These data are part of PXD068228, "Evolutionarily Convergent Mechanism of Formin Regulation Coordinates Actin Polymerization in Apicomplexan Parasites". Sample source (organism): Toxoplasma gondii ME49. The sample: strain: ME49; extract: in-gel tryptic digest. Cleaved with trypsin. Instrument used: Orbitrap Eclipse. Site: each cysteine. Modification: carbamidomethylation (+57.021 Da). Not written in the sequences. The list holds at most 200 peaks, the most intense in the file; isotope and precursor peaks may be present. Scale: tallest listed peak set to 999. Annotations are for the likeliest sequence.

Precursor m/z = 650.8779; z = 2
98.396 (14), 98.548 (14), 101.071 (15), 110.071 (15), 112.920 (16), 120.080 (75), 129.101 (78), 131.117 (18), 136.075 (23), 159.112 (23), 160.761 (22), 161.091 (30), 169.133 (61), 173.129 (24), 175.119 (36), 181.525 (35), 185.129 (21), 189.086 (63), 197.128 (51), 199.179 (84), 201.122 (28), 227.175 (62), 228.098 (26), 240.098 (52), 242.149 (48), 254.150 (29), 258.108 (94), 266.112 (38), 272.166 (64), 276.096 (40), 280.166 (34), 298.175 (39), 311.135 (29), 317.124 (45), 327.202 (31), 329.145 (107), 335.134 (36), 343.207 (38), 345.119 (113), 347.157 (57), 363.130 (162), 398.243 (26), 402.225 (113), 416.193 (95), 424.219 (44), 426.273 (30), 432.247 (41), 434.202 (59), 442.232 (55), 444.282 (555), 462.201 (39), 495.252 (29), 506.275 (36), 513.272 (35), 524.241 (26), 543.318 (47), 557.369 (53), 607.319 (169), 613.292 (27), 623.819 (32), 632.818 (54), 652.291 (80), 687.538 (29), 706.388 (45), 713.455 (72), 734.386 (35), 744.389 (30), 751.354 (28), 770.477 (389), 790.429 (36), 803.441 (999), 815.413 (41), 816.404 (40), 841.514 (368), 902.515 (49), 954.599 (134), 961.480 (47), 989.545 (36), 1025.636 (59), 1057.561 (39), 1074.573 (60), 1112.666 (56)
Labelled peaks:
y4 444.282
y5 +I 557.369
y7 +GV 713.455
y8 +G 770.477
y9 +A 841.514
y10 +L 954.599
y11 +A 1025.636
y12 +S 1112.666
b2 +TS 189.086
b4 +SA 347.157
b9 744.389
y1-H2O 129.101
y4-H2O 426.273
b3-H2O 258.108
b4-H2O 329.145
b5-H2O 442.232
b6-H2O 513.272
a2 161.091
internal LAG 242.149
internal IPS-H2O 280.166
internal IPS 298.175
internal GGVI 327.202
Best match: TSSALAGGVIPSIK
Posterior probability: 99%
Alternatives: none in contention
Molecular formula: C57H101N15O19
Calculated mass: 1299.7398 Da
Precursor error: +1.1 ppm
Intensity explained: 39%
Bonds covered: 8 of 13
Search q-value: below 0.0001
Source protein: Oxidoreductase, 2OG-Fe(II) oxygenase family protein (TGME49_290920, S8G8I7)
Protein positions: 145-158
Organism: Toxoplasma gondii
Observed mass: 1299.741 Da
Stretches of unproven order: T1-S2, G8-V9, P11-K14